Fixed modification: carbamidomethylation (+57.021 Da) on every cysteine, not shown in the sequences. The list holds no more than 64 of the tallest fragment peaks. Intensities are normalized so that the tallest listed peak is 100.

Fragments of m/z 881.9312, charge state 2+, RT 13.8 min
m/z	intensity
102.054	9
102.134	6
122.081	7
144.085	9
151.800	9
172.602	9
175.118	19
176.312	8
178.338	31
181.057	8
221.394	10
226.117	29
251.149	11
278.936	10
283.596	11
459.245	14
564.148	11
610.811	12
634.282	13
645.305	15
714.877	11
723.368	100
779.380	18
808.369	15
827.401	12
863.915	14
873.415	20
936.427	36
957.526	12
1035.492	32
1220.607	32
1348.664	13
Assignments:
  175.118 y1 +R
  459.245 y3 +HF
  645.305 y5 +GE
  808.369 y6 +Y
  936.427 y7 +Q
  1035.492 y8 +V
  1220.607 y10 +GK
  610.811 y10(2+)
  1348.664 y11 +Q
  723.368 y12(2+) +P
  779.380 y13-NH3(2+)
  873.415 precursor-NH3(2+)
  226.117 int PQ
  102.054 imm E
Likeliest peptide: TSEPQGKVQYGEHFR [almost certain]
Error: +2.5 ppm | Cleavages seen: 9 of 14 | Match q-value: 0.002 | Neutral mass: 1761.848 Da | Residues whose order the peaks leave open: T1-E3, G6-K7, G11-E12, H13-F14

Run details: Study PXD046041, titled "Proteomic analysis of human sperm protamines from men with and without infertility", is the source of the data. Species sampled: Homo sapiens. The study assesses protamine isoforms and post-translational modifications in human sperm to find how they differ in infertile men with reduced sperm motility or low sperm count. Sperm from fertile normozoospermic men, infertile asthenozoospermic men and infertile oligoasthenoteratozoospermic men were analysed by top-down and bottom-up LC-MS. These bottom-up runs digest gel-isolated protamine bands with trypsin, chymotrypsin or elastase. Proteins were digested with trypsin. These spectra were measured on Orbitrap Fusion Lumos.